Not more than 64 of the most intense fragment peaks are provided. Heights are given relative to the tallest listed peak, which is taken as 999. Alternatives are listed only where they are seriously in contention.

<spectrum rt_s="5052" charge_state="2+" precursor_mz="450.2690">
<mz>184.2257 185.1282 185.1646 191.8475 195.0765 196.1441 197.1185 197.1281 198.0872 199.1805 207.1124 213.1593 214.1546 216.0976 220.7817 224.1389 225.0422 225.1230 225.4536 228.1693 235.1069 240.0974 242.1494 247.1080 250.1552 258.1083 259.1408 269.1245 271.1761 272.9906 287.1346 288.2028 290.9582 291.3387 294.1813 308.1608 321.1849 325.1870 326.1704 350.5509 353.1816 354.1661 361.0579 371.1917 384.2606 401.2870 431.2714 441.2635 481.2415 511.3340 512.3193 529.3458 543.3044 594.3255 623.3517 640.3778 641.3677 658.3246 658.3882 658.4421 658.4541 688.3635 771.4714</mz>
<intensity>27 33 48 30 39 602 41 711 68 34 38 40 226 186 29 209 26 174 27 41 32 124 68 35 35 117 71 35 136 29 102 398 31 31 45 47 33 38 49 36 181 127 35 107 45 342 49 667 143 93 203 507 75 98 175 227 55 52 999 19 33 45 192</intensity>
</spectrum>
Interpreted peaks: y5 at 658.3882; p-H2O^2 at 441.2635; y4 at 529.3458; y2 at 288.2028; y3 at 401.2870; y5-H2O at 640.3778; a2 at 214.1546; b2-H2O at 224.1389; y4-NH3 at 512.3193; y6 at 771.4714; b3-H2O at 353.1816; b2-NH3 at 225.1230; b4-H2O at 481.2415; y2-NH3 at 271.1761; b3-NH3 at 354.1661; int(EQ-H2O) at 240.0974; int(EQ) at 258.1083; b3 at 371.1917; b5-H2O at 594.3255; y4-H2O at 511.3340; b2 at 242.1494; y5-NH3 at 641.3677; y3-NH3 at 384.2606; y5-NH3^2 at 321.1849
Shortlist:
1. QLEQILR - 99%
Calculated mass: 898.5236 Da
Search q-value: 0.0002
Protein's organism: Chlorobaculum tepidum

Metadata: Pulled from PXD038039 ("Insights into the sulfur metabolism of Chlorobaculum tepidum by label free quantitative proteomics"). The sample analysed here came from Chlorobaculum tepidum TLS. Protease: trypsin. The data were collected using HCD fragmentation.